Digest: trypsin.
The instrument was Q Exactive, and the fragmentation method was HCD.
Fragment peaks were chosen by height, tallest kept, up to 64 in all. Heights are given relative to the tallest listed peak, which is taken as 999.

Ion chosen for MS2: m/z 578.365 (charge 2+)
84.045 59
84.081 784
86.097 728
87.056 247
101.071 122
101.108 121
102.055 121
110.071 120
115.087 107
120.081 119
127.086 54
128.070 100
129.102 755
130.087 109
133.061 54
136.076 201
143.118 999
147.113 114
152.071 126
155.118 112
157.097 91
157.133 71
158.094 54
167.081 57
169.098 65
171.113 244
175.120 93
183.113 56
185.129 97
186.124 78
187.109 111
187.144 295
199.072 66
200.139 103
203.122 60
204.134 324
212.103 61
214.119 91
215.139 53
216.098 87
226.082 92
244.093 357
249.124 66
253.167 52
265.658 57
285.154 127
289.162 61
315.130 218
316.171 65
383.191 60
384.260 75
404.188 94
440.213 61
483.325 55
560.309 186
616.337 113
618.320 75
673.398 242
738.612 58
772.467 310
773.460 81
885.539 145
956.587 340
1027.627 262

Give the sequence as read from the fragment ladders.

Charge 2+ and m/z 578.365 put the neutral mass of the precursor at 1154.715 Da.

y ions read from the C-terminal end; the starting point is water plus a proton (19.018):
y1 175.120: +156.102 = R
y? 560.309: +385.189 = a gap, not read here
y? 673.398: +113.089 = L/I
y? 772.467: +99.069 = V
y? 885.539: +113.072 = L/I
y? 956.587: +71.048 = A
y? 1027.627: +71.040 = A
Gap from the last y ion to MH+: 128.10 = K

Reading the b ions from the N-terminus, with a proton (1.007) as the start:
b2 200.139: +199.132 = possibly A + K (order not shown)
b4 384.260: +184.121 = possibly A + L/I (order not shown)
b5 483.325: +99.065 = V

Together the steps give KAALVL(385.189 Da)R, with each open stretch written as its mass. L is written for L/I.

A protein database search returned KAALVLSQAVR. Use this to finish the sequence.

Gap 385.189 -> SQAV (385.196)
Its calculated mass is 1154.714 Da, and the precursor gives 1154.715.

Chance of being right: 99%
Labelled peaks:
- 84.05: imm. Q-NH3
- 84.08: imm. K-NH3
- 86.10: imm. L/I
- 101.07: imm. Q
- 101.11: a(1)
- 158.09: y(1)-NH3
- 175.12: y(1)
- 183.11: b(2)-NH3
- 200.14: b(2)
- 253.17: b(3)-H2O
- 384.26: b(4)
- 483.33: b(5)
- 560.31: y(5)
- 673.40: y(6)
- 772.47: y(7)
- 885.54: y(8)
- 956.59: y(9)
- 1027.63: y(10)